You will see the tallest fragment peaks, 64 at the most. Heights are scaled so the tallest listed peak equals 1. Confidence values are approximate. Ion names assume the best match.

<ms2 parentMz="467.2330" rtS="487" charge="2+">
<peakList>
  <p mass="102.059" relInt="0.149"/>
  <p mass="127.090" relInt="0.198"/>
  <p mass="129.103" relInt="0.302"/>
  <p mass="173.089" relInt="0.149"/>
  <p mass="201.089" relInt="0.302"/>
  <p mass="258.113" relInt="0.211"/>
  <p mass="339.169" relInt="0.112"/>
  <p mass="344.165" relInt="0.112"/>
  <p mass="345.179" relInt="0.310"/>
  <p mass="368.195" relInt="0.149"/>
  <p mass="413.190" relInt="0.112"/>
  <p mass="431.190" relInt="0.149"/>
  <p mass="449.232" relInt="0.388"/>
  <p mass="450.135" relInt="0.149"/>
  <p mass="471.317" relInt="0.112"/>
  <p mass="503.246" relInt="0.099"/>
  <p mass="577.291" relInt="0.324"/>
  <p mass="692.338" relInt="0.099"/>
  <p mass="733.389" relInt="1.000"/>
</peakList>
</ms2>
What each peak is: 449.232: y4; 577.291: y5; 733.389: y7; 201.089: b2; 258.113: b3; 129.103: y1-18; 345.179: y3-17; 339.169: b4-18; 173.089: a2; 431.190: internal QSQS
Top candidate: AEGVQSQSK [99%]
Molecular formula: C37H64N12O16
Precursor mass error: -5.2 ppm
Bond coverage: 4 of 8
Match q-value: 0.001
From protein: Ribosome-binding protein 1 (Rrbp1, Q99PL5)
Observed mass: 932.451 Da
Order not fixed by the main ion series: A1-E2, S6-K9

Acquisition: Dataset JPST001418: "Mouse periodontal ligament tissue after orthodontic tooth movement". Sample source (organism): Mus musculus. The study profiles the extracellular matrix proteome of mouse molar periodontal ligament and how it changes under mechanical loading. Orthodontic tooth movement was induced with a coil spring for 14 days, the contralateral molar served as control, and the mesial (compression) and distal (tension) sides of the ligament were laser-microdissected and analysed separately. Recorded for this sample: strain: C57BL/6J; material: periodontal ligament, distal side (tension); treatment: orthodontic tooth movement (Ni-Ti coil spring, 25 gf); time: 14 days. The proteins had been digested by trypsin. The instrument in this experiment was TripleTOF 5600.